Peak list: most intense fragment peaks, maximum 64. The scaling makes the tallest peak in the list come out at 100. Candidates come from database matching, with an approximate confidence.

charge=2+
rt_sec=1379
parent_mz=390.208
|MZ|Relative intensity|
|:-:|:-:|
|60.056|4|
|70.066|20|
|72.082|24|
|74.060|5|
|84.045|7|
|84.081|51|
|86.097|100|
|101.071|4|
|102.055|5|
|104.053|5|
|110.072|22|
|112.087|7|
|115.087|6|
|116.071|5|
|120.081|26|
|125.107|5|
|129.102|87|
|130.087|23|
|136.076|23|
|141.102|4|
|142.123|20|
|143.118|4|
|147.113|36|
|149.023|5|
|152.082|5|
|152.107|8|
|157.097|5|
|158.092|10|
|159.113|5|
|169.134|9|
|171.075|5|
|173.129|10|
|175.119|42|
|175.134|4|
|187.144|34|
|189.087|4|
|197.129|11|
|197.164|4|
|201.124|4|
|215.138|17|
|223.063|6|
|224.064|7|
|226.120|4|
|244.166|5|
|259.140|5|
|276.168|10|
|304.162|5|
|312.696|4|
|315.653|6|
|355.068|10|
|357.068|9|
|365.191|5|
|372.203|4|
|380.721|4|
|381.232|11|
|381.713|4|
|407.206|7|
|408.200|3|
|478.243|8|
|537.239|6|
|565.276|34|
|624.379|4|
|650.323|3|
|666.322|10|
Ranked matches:
1. LTSAMTR (99%)
Modified residues: none | Bond coverage: 6 of 6 | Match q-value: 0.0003 | Protein: Rho guanine nucleotide exchange factor 1 (Arhgef1, Q61210) | Residues the ladder does not order: none
Fragment matches:
  86.097 imm L/I
  175.119 y1
  187.144 a2
  565.276 y5
  215.138 b2
  197.129 b2-H2O
  666.322 y6
  276.168 y2
  158.092 y1-NH3
  478.243 y4
  407.206 y3
  112.087 imm R-NH3
  104.053 imm M
  74.060 imm T
  259.140 y2-NH3

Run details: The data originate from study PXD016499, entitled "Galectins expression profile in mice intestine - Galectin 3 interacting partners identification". The sample analysed here came from Mus musculus. Recorded for this sample: strain: C57BL/6; material: jejunum enterocytes. For digestion, trypsin was used. Tandem mass spectra were obtained by HCD.